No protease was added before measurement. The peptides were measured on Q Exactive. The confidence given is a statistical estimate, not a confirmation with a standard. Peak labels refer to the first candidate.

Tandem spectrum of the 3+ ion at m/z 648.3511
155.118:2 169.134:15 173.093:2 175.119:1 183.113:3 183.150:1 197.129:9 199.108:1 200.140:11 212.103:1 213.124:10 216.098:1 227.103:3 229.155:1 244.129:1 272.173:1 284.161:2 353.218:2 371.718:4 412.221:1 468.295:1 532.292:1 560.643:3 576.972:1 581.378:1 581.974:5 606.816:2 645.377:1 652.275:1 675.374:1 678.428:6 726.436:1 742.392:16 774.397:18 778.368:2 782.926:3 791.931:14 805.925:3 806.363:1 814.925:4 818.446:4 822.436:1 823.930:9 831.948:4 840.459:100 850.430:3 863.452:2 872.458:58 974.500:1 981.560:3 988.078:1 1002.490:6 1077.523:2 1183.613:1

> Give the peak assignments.
183.113 [b(2)-NH3], 200.140 [b(2)], 272.173 [y(2)], 284.161 [internal PVS], 371.718 [y(6) 2+], 412.221 [internal PVSQ], 468.295 [y(4)-CH4SO], 532.292 [y(4)], 581.378 [y(5)-CH4SO], 581.974 [y(15) 3+], 645.377 [y(5)], 678.428 [y(6)-CH4SO], 742.392 [b(7)], 774.397 [y(13) 2+], 791.931 [y(14)-CH4SO 2+], 814.925 [y(14)-H2O 2+], 823.930 [y(14) 2+], 840.459 [y(15)-CH4SO 2+], 863.452 [y(15)-H2O 2+], 872.458 [y(15) 2+], 981.560 [y(9)-CH4SO], 1183.613 [b(11)-H2O]

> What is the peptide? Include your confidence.
AKPVSQMRMATPLLM(+15.99)RP
Conf.: firm